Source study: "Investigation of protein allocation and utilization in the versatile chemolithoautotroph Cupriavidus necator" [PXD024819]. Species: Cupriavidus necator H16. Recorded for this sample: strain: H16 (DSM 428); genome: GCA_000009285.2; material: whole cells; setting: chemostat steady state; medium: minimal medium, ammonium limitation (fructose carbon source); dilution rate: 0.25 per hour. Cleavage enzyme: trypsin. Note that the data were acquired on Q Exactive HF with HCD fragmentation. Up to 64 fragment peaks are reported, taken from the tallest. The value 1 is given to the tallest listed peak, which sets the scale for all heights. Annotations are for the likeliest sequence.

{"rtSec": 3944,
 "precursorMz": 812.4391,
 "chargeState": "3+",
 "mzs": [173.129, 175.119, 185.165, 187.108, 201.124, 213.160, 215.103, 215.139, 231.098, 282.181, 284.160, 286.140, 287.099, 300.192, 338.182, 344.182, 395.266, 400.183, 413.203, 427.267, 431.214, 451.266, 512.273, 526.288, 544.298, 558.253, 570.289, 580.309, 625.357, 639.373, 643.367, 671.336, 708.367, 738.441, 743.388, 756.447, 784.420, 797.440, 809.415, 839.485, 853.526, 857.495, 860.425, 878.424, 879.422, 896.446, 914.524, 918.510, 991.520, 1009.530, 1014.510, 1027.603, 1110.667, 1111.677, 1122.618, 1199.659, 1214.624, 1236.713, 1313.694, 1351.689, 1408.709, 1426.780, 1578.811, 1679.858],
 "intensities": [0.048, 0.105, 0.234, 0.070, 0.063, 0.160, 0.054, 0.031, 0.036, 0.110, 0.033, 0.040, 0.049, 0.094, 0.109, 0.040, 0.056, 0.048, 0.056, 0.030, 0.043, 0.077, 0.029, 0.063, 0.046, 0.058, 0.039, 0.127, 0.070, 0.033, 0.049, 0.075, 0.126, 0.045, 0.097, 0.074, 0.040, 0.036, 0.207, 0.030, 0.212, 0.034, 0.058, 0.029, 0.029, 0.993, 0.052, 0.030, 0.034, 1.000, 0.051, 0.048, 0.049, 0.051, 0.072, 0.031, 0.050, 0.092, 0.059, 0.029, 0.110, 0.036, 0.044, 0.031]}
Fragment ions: {"173.13": "int SI-CO", "175.12": "y(1)", "185.17": "a(2)", "187.11": "int VS", "201.12": "int SI", "213.16": "b(2)", "215.14": "int IT", "231.10": "int TE", "282.18": "b(3)-H2O", "286.14": "int LGD", "287.10": "int GDN", "300.19": "b(3)", "338.18": "y(2)", "344.18": "int ITE", "395.27": "b(4)-H2O", "400.18": "int LGDN", "431.21": "int SITE", "451.27": "y(3)", "580.31": "y(4)", "625.36": "b(6)-H2O", "643.37": "b(6)", "708.37": "y(5)", "738.44": "b(7)-H2O", "756.45": "b(7)", "809.42": "y(6)", "839.49": "b(8)-H2O", "857.50": "b(8)", "879.42": "y(7)-NH3", "896.45": "y(7)", "914.52": "b(9)", "991.52": "y(8)-H2O", "1009.53": "y(8)", "1027.60": "b(10)", "1122.62": "y(9)", "1199.66": "b(12)", "1313.69": "b(13)", "1351.69": "y(11)", "1408.71": "y(12)", "1426.78": "b(14)", "1578.81": "y(14)", "1679.86": "y(15)"}
Proposed peptide: IVSITEITGLGDNIISTQELYR (confidence 0.99)
Formula: C107H179N27O37
Monoisotopic mass: 2434.2955 Da
Backbone bonds with an ion: 18 of 21
From protein: CpaF family protein (cpaF2, Q0K4T6)
Precursor neutral mass: 2434.295 Da